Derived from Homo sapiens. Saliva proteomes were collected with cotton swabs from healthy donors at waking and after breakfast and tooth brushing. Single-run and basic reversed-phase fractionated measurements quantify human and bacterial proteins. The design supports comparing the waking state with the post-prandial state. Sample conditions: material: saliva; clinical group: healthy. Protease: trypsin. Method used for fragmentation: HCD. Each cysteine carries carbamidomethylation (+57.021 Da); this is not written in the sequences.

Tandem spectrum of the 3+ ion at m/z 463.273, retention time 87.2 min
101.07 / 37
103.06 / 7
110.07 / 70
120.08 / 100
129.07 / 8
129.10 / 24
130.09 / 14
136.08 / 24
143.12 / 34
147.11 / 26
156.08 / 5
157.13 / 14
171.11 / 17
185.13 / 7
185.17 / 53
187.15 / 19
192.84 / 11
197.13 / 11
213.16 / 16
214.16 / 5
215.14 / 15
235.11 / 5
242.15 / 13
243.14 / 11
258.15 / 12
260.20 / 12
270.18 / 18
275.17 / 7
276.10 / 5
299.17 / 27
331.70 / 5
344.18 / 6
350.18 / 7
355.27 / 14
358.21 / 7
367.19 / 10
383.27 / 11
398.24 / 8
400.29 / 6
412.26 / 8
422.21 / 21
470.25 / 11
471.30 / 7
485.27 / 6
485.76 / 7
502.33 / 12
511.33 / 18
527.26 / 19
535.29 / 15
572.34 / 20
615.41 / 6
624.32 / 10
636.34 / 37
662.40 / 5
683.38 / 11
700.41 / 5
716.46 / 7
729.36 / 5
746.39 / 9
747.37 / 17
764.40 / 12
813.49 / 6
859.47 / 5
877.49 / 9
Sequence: LVGIQIQTLM(+15.99)QK
Confidence: confident
Molecular formula: C61H110N16O18S | Calculated monoisotopic mass: 1386.7905 Da | Share of listed intensity explained: 47% | Backbone bonds with an ion: 10 of 11 | Source protein: Transcobalamin-1 (TCN1, P20061) | Position in protein: 63-74 | Species: Homo sapiens | Observed mass: 1386.797 Da
Interpreted peaks: 147.11 = y1; 275.17 = y2; 422.21 = y3; 535.29 = y4; 636.34 = y5; 764.40 = y6; 877.49 = y7; 213.16 = b2; 270.18 = b3; 383.27 = b4; 511.33 = b5; 129.10 = y1-H2O; 130.09 = y1-NH3; 258.15 = y2-NH3; 358.21 = y3-CH4SO; 471.30 = y4-CH4SO; 572.34 = y5-CH4SO; 700.41 = y6-CH4SO; 746.39 = y6-H2O; 747.37 = y6-NH3; 813.49 = y7-CH4SO; 859.47 = y7-H2O; 185.17 = a2; 355.27 = a4; 299.17 = GIQ internal; 398.24 = VGIQ internal; 412.26 = GIQI internal; 101.07 = immonium Q